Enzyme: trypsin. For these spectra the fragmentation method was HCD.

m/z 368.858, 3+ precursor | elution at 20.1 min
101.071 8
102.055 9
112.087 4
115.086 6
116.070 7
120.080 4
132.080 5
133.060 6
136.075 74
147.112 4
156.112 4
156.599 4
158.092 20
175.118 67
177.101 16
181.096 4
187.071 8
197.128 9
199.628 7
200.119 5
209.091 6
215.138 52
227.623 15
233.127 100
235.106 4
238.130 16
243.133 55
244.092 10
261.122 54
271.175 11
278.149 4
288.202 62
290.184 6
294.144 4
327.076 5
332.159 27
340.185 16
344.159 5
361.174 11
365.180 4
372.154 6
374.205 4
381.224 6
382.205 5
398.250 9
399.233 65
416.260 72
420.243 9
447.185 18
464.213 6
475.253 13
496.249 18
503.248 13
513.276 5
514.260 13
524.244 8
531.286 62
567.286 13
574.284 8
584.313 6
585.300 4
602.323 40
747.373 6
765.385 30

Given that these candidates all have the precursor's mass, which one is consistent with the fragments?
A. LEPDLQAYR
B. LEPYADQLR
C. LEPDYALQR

B, sequence LEPYADQLR. The b and y ions that match come to 5 for A, 11 for B and 6 for C.

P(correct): 0.90
Peak identities: 233.127 [int PY-CO], 136.075 [Imm-Y], 416.260 [y3], 175.118 [y1], 399.233 [y3-NH3], 531.286 [y4], 288.202 [y2], 243.133 [b2], 261.122 [int PY], 215.138 [a2], 602.323 [y5], 765.385 [y6], 332.159 [int PYA], 158.092 [y1-NH3], 447.185 [int PYAD], 496.249 [y8^2], 340.185 [b3], 514.260 [y4-NH3], 475.253 [a4], 503.248 [b4], 271.175 [y2-NH3], 244.092 [int DQ], 398.250 [y3-H2O], 102.055 [Imm-E], 101.071 [Imm-Q], 187.071 [int AD], 574.284 [b5], 747.373 [y6-H2O], 584.313 [y5-H2O], 513.276 [y4-H2O], 200.119 [y3-NH3^2], 112.087 [Imm-R-NH3], 585.300 [y5-NH3], 235.106 [int YA]